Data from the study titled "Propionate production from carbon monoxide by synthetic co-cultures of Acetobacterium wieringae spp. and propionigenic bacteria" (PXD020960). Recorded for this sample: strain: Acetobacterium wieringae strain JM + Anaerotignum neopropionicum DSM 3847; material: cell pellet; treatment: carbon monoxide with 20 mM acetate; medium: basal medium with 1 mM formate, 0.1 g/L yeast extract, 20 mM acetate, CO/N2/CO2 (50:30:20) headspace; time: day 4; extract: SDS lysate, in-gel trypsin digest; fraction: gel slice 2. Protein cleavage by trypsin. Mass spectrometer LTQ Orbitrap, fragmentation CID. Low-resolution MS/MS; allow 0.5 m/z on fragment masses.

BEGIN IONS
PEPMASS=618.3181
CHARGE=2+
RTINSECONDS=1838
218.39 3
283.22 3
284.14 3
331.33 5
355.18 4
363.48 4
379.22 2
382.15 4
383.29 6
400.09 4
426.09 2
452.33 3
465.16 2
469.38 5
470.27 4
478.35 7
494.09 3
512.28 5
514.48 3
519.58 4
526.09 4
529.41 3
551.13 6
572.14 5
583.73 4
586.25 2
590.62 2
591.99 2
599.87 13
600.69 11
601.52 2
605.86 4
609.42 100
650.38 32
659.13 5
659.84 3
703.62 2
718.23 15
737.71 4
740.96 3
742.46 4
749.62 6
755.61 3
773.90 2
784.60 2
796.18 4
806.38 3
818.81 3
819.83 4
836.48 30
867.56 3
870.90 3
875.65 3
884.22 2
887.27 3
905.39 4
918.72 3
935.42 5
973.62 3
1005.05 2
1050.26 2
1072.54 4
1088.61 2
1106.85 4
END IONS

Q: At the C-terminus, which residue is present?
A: Lysine, K.

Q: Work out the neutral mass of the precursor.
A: Applying (m/z − 1.00728) × 2 yields 1234.622 Da.

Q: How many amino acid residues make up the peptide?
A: The peptide has 12 residues.

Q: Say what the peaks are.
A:
331.33  y3
478.35  y4
650.38  y6
836.48  y8
400.09  b4
586.25  b6
905.39  b9
283.22  b3-H2O
382.15  b4-H2O
383.29  b4-NH3
1072.54  b11-NH3
609.42  prec-H2O++

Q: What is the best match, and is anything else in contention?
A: QGDVSVGDFLAK (near certain, 99%)

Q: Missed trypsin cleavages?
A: Count: 0.

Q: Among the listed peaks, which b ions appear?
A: b4, b6 and b9.